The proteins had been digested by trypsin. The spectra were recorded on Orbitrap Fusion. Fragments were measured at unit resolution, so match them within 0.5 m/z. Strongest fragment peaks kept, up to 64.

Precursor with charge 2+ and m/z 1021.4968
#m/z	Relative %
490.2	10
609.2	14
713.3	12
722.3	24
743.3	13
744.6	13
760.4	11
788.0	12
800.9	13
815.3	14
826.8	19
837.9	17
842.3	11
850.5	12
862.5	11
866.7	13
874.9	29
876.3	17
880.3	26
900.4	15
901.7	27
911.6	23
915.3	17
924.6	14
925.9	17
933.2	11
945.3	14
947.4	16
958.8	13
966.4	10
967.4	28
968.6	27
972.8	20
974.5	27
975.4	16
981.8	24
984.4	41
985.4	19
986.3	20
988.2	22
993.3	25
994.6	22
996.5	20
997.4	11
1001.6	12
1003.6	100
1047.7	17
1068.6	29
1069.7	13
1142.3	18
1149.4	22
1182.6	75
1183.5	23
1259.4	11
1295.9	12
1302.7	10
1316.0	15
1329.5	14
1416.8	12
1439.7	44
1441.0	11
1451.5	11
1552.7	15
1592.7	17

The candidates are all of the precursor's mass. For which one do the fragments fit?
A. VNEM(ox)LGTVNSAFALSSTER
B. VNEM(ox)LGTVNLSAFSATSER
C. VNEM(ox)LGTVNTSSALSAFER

C.

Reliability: 0.99
Fragment ions: 609.2 y5; 722.3 y6; 880.3 y8; 967.4 y9; 1068.6 y10; 1182.6 y11; 1439.7 y14; 1552.7 y15; 850.5 y16++; 490.2 b4; 974.5 b9; 862.5 y8-H2O; 743.3 b7-H2O; 842.3 b8-H2O; 1302.7 b13-H2O; 975.4 b9 iso1; 1069.7 y10 iso1; 1183.5 y11 iso1